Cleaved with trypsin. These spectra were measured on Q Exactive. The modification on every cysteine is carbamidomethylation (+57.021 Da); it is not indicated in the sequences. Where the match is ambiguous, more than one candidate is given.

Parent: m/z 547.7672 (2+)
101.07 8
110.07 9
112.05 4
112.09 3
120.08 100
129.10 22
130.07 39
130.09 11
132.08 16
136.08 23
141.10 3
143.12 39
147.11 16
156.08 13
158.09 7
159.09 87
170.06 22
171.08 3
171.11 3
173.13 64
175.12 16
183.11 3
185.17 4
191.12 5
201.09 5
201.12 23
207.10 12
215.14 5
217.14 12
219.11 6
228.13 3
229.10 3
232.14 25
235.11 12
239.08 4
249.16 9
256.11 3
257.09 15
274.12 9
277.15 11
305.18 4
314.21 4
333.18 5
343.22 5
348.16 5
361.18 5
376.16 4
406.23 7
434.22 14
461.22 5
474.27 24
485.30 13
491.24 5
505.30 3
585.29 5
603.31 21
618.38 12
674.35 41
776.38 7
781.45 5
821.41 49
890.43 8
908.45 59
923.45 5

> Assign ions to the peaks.
175.12 -> y1 +R, 232.14 -> y2 +G, 361.18 -> y3 +E, 474.27 -> y4 +I, 603.31 -> y5 +E, 674.35 -> y6 +A, 821.41 -> y7 +F, 908.45 -> y8 +S, 274.12 -> b2 +WS, 158.09 -> y1-NH3, 585.29 -> y5-H2O, 890.43 -> y8-H2O, 256.11 -> b2-H2O, 191.12 -> FA-CO internal, 201.09 -> AE internal, 219.11 -> FA internal, 235.11 -> SF internal, 348.16 -> FAE internal, 112.09 -> imm(R-NH3), 120.08 -> imm(F), 159.09 -> imm(W)

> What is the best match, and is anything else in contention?
WSFAEIEGR
How sure: 0.99
Likely co-fragmented peptide: SILYLVTSAK, charge 2, m/z 547.83; its peaks: 147.11 -> y1, 201.12 -> b2, 305.18 -> y3, 314.21 -> b3, 406.23 -> y4, 505.30 -> y5, 618.38 -> y6, 781.45 -> y7